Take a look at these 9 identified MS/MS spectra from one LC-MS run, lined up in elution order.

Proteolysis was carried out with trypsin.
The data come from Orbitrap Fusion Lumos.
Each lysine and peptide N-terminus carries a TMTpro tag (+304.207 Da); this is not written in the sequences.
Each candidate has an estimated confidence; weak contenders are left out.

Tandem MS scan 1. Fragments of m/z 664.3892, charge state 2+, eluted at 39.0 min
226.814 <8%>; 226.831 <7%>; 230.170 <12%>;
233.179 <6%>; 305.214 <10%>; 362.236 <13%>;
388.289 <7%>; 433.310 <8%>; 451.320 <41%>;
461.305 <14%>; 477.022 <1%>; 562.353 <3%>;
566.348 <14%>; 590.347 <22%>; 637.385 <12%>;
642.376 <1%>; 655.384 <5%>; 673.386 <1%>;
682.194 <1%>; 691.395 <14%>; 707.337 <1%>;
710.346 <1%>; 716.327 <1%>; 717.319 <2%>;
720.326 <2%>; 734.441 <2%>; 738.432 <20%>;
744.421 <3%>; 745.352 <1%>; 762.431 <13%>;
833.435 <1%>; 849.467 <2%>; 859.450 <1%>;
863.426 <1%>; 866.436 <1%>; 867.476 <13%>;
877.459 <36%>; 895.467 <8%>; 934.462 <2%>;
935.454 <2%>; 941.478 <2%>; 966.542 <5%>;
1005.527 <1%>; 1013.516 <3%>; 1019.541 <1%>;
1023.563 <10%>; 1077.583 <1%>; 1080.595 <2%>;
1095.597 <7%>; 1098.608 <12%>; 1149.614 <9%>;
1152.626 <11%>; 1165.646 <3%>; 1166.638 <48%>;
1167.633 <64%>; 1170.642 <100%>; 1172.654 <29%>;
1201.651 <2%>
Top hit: GVETADK
Probability: 99%
Identified fragments: 451.320: y(1) | 566.348: y(2) | 637.385: y(3) | 738.432: y(4) | 867.476: y(5) | 966.542: y(6) | 362.236: b(1) | 461.305: b(2) | 590.347: b(3) | 691.395: b(4) | 762.431: b(5) | 877.459: b(6) | 849.467: y(5)-H2O | 673.386: b(4)-H2O | 744.421: b(5)-H2O | 859.450: b(6)-H2O | 433.310: a(2) | 562.353: a(3) | 734.441: a(5) | 655.384: precursor-H2O++ | 305.214: whole tag

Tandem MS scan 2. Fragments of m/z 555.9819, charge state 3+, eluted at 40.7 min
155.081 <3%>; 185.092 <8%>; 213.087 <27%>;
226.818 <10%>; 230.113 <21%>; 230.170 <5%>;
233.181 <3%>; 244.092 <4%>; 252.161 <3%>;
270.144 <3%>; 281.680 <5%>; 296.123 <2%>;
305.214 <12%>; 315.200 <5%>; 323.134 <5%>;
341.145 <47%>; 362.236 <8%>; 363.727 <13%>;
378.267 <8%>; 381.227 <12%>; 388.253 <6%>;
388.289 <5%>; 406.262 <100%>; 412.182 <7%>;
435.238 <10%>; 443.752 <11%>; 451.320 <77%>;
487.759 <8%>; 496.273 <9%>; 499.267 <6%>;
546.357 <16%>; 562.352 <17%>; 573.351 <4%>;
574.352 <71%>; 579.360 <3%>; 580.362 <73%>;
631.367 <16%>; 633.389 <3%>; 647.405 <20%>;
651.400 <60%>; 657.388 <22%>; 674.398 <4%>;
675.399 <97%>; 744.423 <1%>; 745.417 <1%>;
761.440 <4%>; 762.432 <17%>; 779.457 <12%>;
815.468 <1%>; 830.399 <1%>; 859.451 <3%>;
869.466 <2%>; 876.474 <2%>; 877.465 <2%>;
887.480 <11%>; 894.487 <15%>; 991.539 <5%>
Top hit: TPATPDQAEK
Probability: 99%
Identified fragments: 451.320: y(1) | 580.362: y(2) | 651.400: y(3) | 779.457: y(4) | 894.487: y(5) | 991.539: y(6) | 496.273: y(6)++ | 406.262: b(1) | 574.352: b(3) | 675.399: b(4) | 887.480: b(6) | 562.352: y(2)-H2O | 281.680: y(2)-H2O++ | 633.389: y(3)-H2O | 761.440: y(4)-H2O | 762.432: y(4)-NH3 | 381.227: y(4)-H2O++ | 876.474: y(5)-H2O | 877.465: y(5)-NH3 | 487.759: y(6)-NH3++ | 657.388: b(4)-H2O | 869.466: b(6)-H2O | 378.267: a(1) | 546.357: a(3) | 647.405: a(4) | 185.092: int(PD-CO) | 213.087: int(PD) | 244.092: int(DQ) | 270.144: int(PAT) | 341.145: int(PDQ) | 412.182: int(PDQA) | 305.214: whole tag

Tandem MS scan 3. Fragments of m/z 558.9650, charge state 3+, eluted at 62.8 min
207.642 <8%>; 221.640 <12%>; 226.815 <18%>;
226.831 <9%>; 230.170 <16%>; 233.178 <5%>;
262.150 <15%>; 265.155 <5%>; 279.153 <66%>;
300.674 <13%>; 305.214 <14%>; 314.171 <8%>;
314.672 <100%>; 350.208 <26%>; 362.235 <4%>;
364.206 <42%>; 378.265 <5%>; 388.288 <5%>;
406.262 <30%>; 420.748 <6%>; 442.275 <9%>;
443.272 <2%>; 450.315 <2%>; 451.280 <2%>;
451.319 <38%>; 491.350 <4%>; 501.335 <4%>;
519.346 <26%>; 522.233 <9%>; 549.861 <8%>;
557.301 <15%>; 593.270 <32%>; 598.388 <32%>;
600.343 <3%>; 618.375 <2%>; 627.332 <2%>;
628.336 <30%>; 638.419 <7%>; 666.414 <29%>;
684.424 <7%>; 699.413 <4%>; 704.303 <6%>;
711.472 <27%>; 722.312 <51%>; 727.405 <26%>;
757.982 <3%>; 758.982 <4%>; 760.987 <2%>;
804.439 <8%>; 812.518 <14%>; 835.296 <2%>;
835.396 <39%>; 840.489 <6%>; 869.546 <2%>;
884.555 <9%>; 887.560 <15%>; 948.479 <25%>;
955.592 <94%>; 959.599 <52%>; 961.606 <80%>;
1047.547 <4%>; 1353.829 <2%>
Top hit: HDAVLIEAMESR
Probability: 99%
Identified fragments: 262.150: y(2) | 522.233: y(4) | 593.270: y(5) | 722.312: y(6) | 835.396: y(7) | 948.479: y(8) | 1047.547: y(9) | 442.275: b(1) | 221.640: b(1)++ | 557.301: b(2) | 279.153: b(2)++ | 628.336: b(3) | 314.672: b(3)++ | 727.405: b(4) | 364.206: b(4)++ | 840.489: b(5) | 420.748: b(5)++ | 704.303: y(6)-H2O | 600.343: a(3) | 699.413: a(4) | 314.171: int(IEA) | 305.214: whole tag

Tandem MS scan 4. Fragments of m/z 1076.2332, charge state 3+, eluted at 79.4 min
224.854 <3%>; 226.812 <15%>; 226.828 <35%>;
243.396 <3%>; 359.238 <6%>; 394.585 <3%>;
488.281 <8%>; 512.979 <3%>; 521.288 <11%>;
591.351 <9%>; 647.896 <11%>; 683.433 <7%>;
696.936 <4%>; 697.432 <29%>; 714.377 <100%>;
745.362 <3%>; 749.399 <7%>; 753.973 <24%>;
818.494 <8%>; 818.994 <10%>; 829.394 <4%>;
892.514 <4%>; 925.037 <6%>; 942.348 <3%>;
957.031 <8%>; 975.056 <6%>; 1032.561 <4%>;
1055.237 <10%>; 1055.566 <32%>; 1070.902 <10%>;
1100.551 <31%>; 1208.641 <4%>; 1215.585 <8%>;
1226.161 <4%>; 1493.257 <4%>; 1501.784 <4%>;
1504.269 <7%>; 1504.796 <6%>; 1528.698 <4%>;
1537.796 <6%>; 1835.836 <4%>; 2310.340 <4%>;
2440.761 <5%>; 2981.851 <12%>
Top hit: TDLDKLVIEM[Oxidation]ETNGTIDPEEAIR
Probability: 99%
Identified fragments: 359.238: y(3) | 488.281: y(4) | 714.377: y(6) | 829.394: y(7) | 1100.551: y(10) | 521.288: b(2) | 749.399: b(4) | 591.351: b(5)++ | 647.896: b(6)++ | 697.432: b(7)++ | 753.973: b(8)++ | 818.494: b(9)++ | 1055.566: b(13)-NH3++ | 818.994: b(9)++ M+1

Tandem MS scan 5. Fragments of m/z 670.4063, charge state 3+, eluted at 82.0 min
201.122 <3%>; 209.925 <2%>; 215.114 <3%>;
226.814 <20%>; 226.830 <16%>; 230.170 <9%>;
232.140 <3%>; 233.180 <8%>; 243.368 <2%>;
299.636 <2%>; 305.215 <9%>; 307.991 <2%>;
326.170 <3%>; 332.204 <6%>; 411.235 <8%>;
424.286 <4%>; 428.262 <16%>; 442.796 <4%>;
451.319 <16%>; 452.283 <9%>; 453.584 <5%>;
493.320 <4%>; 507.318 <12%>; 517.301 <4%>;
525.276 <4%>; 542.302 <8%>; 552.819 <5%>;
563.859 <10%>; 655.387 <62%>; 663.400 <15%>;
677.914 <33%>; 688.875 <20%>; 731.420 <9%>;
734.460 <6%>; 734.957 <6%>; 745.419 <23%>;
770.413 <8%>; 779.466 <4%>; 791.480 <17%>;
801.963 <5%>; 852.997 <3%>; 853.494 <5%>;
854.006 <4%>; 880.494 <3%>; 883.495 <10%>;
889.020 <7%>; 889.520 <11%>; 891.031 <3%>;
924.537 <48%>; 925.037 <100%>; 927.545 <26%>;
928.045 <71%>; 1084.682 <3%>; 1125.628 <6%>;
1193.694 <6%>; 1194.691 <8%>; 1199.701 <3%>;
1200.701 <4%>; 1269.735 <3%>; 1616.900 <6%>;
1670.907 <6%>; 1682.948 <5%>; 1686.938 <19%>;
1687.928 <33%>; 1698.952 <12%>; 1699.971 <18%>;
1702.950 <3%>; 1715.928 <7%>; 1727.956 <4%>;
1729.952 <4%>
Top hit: FKEILDINPVGR
Probability: 99%
Identified fragments: 232.140: y(2) | 428.262: y(4) | 542.302: y(5) | 655.387: y(6) | 770.413: y(7) | 883.495: y(8) | 1125.628: y(10) | 779.466: y(11)++ | 452.283: b(1) | 442.796: b(2)++ | 507.318: b(3)++ | 563.859: b(4)++ | 677.914: b(6)++ | 734.460: b(7)++ | 791.480: b(8)++ | 215.114: y(2)-NH3 | 411.235: y(4)-NH3 | 525.276: y(5)-NH3 | 424.286: a(1) | 305.215: whole tag | 734.957: b(7)++ M+1

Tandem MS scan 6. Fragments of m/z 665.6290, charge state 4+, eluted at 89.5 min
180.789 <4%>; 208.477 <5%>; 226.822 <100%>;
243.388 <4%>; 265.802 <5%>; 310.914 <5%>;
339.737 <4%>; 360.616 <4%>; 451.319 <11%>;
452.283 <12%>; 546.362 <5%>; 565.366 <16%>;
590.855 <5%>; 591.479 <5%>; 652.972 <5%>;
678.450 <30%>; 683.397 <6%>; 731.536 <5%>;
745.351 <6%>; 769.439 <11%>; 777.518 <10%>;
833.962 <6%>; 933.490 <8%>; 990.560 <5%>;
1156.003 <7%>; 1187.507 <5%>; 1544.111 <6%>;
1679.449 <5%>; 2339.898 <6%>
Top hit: FLIVTDEATANMLTDKLR
Probability: 90%
Identified fragments: 590.855: y(7)++ | 683.397: y(9)++ | 769.439: y(11)++ | 833.962: y(12)++ | 452.283: b(1) | 565.366: b(2) | 678.450: b(3) | 777.518: b(4) | 933.490: y(14)-NH3++

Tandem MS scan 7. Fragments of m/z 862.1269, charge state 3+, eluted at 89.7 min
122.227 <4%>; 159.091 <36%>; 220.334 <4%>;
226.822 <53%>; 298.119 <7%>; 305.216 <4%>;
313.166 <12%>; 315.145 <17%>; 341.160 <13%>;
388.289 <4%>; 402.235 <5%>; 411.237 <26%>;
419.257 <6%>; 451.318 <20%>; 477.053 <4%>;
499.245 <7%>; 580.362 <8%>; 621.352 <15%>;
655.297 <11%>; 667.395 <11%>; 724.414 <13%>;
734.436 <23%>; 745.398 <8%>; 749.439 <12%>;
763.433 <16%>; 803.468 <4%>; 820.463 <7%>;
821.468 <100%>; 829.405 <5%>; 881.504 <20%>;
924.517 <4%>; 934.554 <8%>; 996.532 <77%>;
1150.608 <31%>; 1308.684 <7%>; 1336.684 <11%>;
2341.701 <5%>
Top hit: NTTLFDPGWWQLPGSEK
Probability: 99%
Identified fragments: 451.318: y(1) | 580.362: y(2) | 667.395: y(3) | 724.414: y(4) | 821.468: y(5) | 411.237: y(5)++ | 934.554: y(6) | 419.257: b(1) | 621.352: b(3) | 734.436: b(4) | 881.504: b(5) | 996.532: b(6) | 1150.608: b(8) | 1336.684: b(9) | 402.235: y(5)-H2O++ | 1308.684: a(9) | 315.145: int(WQ) | 341.160: int(PGW) | 655.297: int(PGWWQ) | 159.091: immonium W | 305.216: whole tag

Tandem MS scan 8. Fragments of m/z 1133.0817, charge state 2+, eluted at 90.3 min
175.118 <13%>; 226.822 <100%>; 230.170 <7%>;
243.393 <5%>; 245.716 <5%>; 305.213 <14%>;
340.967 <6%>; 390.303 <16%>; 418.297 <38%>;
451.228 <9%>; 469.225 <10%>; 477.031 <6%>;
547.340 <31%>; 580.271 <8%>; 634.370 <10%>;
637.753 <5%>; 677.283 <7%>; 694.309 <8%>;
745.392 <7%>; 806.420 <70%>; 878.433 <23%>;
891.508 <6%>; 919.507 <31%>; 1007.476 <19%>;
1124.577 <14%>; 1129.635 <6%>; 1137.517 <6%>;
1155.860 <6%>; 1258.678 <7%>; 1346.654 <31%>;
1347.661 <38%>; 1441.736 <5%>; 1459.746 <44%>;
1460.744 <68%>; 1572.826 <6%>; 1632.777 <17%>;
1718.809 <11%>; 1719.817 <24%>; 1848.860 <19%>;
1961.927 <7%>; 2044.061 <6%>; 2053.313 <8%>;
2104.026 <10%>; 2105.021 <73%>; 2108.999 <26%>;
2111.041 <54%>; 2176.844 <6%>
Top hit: LESGDLPLEEALNEFER
Probability: 99%
Identified fragments: 175.118: y(1) | 451.228: y(3) | 580.271: y(4) | 694.309: y(5) | 878.433: y(7) | 1007.476: y(8) | 1346.654: y(11) | 1459.746: y(12) | 1718.809: y(15) | 418.297: b(1) | 547.340: b(2) | 634.370: b(3) | 806.420: b(5) | 919.507: b(6) | 1129.635: b(8) | 1258.678: b(9) | 677.283: y(5)-NH3 | 1441.736: y(12)-H2O | 390.303: a(1) | 891.508: a(6) | 469.225: int(PLEE) | 305.213: whole tag | 1347.661: y(11) M+1 | 1460.744: y(12) M+1

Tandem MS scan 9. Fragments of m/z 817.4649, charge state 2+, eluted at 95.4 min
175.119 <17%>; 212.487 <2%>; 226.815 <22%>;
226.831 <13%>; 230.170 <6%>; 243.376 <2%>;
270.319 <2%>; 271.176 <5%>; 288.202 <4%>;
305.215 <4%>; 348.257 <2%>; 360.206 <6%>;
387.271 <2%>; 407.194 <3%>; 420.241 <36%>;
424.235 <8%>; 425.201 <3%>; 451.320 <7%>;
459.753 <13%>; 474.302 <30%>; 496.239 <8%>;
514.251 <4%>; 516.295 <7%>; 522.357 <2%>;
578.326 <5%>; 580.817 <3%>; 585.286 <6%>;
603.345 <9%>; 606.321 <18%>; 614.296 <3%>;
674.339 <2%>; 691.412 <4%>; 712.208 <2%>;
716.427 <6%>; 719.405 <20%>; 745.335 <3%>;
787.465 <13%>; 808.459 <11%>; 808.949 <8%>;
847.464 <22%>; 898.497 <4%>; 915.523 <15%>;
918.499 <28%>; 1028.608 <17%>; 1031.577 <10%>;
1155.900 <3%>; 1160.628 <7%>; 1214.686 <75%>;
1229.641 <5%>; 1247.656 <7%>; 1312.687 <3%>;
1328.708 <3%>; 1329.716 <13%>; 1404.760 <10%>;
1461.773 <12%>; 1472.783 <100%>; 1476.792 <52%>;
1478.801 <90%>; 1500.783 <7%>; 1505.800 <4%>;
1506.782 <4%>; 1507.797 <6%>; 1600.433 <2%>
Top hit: DWLQAIESVIR
Probability: 99%
Identified fragments: 175.119: y(1) | 288.202: y(2) | 387.271: y(3) | 474.302: y(4) | 603.345: y(5) | 716.427: y(6) | 787.465: y(7) | 915.523: y(8) | 1028.608: y(9) | 1214.686: y(10) | 420.241: b(1) | 606.321: b(2) | 719.405: b(3) | 847.464: b(4) | 918.499: b(5) | 1031.577: b(6) | 1160.628: b(7) | 1247.656: b(8) | 271.176: y(2)-NH3 | 898.497: y(8)-NH3 | 1229.641: b(8)-H2O | 1328.708: b(9)-H2O | 578.326: a(2) | 691.412: a(3) | 808.459: precursor-H2O++ | 808.949: precursor-NH3++ | 305.215: whole tag